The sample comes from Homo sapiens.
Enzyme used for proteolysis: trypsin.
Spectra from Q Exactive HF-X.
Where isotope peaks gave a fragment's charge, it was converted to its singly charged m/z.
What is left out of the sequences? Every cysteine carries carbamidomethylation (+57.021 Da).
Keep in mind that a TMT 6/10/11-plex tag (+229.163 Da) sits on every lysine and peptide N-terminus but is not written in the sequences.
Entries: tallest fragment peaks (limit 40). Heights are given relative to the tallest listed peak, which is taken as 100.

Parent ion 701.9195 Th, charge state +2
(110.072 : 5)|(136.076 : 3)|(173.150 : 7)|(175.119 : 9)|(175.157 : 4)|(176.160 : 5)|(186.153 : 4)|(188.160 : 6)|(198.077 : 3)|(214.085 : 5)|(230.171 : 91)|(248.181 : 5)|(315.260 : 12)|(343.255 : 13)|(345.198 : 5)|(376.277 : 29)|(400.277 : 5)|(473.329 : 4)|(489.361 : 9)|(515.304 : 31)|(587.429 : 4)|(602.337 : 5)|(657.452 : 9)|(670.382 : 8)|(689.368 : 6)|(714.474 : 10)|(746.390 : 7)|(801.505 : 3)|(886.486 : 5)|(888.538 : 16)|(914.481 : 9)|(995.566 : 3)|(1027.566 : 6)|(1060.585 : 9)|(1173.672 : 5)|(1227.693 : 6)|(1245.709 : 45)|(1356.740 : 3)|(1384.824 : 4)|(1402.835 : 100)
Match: LGDSSGPALK 0.99
Chemical formula: C56[13C]8H109N13[15N]2O19; Monoisotopic mass: 1401.8233 Da; Share of listed intensity explained: 72%; Cleavages seen: 8 of 9; Protein: Septin-9 (SEPTIN9, Q9UHD8); Residues: 19-28; Organism: Homo sapiens; Neutral mass: 1401.824 Da; Stretches of unproven order: P7-A8
Peak labels: parent 1402.835; tag ion 230.171; b3 515.304; y1 376.277; y7 888.538; b1 343.255; a1 315.260; y5 714.474; b8 914.481; y2 489.361; y9 1060.585; y4 657.452; b6 746.390; b9 1027.566; b5 689.368; b2 400.277; a8 886.486; b4 602.337; y6 801.505